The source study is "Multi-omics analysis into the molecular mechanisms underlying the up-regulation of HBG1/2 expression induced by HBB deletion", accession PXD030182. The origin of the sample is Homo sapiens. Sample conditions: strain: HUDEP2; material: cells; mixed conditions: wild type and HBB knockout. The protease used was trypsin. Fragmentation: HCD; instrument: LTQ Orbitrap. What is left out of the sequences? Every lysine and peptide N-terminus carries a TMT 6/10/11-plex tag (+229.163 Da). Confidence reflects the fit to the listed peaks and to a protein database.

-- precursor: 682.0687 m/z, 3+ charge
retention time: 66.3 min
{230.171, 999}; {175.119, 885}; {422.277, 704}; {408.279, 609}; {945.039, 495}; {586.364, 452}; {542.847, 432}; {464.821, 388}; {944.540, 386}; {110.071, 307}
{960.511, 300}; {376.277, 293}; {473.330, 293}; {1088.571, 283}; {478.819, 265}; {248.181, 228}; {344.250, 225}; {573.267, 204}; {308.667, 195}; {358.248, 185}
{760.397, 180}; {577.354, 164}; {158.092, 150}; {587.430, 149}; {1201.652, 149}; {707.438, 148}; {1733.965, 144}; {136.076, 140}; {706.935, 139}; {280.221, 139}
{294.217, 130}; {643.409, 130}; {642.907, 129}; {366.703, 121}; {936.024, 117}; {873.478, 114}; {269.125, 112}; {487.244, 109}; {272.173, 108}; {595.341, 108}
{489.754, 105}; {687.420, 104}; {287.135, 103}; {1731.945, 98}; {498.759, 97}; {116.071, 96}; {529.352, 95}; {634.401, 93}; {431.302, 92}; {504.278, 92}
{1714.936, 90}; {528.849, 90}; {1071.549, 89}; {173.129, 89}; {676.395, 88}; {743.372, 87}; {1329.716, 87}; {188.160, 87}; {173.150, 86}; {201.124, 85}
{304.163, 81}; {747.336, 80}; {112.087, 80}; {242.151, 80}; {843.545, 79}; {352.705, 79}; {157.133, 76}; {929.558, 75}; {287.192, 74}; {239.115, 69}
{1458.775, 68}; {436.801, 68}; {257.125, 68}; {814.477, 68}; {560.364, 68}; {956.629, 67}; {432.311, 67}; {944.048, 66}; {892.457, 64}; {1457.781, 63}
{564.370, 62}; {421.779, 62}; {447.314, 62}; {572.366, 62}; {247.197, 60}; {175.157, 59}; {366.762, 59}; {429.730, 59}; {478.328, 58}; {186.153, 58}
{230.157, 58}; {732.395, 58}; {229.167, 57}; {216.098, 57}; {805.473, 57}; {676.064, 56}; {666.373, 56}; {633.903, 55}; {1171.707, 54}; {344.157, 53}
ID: KQQIQSIQQSIER (prob. 99%)
Elemental formula: C82[13C]8H156N24[15N]2O27; Matched intensity: 51%; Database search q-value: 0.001; Taxon: Homo sapiens; Precursor neutral mass: 2043.184 Da
Annotated peaks: 175.119 -> y1, 304.163 -> y2, 504.278 -> y4, 760.397 -> y6, 873.478 -> y7, 960.511 -> y8, 1088.571 -> y9, 1201.652 -> y10, 1329.716 -> y11, 1457.781 -> y12, 587.430 -> b1, 294.217 -> b1^2+, 358.248 -> b2^2+, 843.545 -> b3, 422.277 -> b3^2+, 956.629 -> b4, 478.819 -> b4^2+, 542.847 -> b5^2+, 586.364 -> b6^2+, 642.907 -> b7^2+, 706.935 -> b8^2+, 814.477 -> b10^2+, 158.092 -> y1-17, 287.135 -> y2-17, 743.372 -> y6-17, 1071.549 -> y9-17, 577.354 -> b6-18^2+, 633.903 -> b7-18^2+, 805.473 -> b10-18^2+, 676.064 -> precursor-18^3+, 676.395 -> precursor-17^3+, 173.129 -> internal-SI-28, 201.124 -> internal-SI, 216.098 -> internal-QS, 242.151 -> internal-QI, 257.125 -> internal-QQ, 344.157 -> internal-QQS, 112.087 -> R-17 immonium, 230.171 -> cleaved tag, 643.409 -> b7^2+ isotope, 707.438 -> b8^2+ isotope, 1458.775 -> y12 isotope